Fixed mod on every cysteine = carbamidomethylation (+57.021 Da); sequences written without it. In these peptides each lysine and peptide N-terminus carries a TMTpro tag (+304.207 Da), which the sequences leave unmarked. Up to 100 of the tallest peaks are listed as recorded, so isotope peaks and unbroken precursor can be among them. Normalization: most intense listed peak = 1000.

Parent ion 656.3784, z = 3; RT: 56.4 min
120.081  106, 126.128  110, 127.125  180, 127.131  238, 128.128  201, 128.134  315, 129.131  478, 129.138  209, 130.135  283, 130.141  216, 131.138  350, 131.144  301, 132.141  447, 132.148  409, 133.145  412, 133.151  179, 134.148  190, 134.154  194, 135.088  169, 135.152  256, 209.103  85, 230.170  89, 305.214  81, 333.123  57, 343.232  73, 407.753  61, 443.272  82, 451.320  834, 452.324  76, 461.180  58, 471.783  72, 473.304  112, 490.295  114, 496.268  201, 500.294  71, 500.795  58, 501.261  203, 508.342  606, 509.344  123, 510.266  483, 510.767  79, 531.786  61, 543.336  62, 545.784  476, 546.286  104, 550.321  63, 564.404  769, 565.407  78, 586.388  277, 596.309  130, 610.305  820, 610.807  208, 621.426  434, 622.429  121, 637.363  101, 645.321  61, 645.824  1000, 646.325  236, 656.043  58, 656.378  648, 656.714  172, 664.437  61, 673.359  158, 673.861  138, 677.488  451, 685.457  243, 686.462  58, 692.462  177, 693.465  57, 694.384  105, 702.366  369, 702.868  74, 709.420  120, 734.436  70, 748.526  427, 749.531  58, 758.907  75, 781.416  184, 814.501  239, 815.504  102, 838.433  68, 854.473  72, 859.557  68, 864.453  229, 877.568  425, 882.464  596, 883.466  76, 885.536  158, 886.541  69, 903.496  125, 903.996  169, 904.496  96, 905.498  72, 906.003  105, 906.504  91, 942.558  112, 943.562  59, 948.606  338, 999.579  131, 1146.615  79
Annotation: 120.08 [imm F] | 126.13 [tag reporter] | 127.13 [tag reporter] | 127.13 [tag reporter] | 128.13 [tag reporter] | 128.13 [tag reporter] | 129.13 [tag reporter] | 129.14 [tag reporter] | 130.14 [tag reporter] | 130.14 [tag reporter] | 131.14 [tag reporter] | 131.14 [tag reporter] | 132.14 [tag reporter] | 132.15 [tag reporter] | 133.15 [tag reporter] | 133.15 [tag reporter] | 134.15 [tag reporter] | 134.15 [tag reporter] | 135.15 [tag reporter] | 209.10 [int(HA)] | 305.21 [cleaved tag] | 451.32 [y1] | 452.32 [y1 13C] | 490.30 [b2] | 501.26 [b7-H2O++] | 510.27 [b7++] | 510.77 [b7++ 13C] | 543.34 [y7++] | 545.78 [b8++] | 546.29 [b8++ 13C] | 564.40 [y2] | 565.41 [y2 13C] | 610.31 [b9++] | 610.81 [b9++ 13C] | 637.36 [b3] | 645.82 [b10++] | 646.33 [b10++ 13C] | 656.38 [p+++] | 656.71 [p+++ 13C] | 677.49 [y3] | 694.38 [b4] | 702.37 [b11++] | 702.87 [b11++ 13C] | 748.53 [y4] | 749.53 [y4 13C] | 758.91 [b12++] | 781.42 [b5] | 854.47 [a6] | 859.56 [y5-H2O] | 864.45 [b6-H2O] | 877.57 [y5] | 882.46 [b6] | 883.47 [b6 13C] | 948.61 [y6]
Peptide candidates: {"NAFGSTHAEALLK": "secure, 99%"}
Mods: only the fixed ones | Elemental formula: C76[13C]14H145N19[15N]4O25 | Error: +0.0 ppm | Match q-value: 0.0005 | Source protein: Neurobeachin (Nbea, Q9EPN1) | Protein positions: 2074-2086 | Taxon: Mus musculus | Observed mass: 1966.113 Da

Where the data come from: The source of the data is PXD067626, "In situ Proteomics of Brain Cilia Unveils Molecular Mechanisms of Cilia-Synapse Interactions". Sample from Mus musculus. Experimental condition: extract: streptavidin-enriched biotinylated proteins; fraction: fraction 8. The sample was digested using trypsin. Spectra were acquired by HCD fragmentation.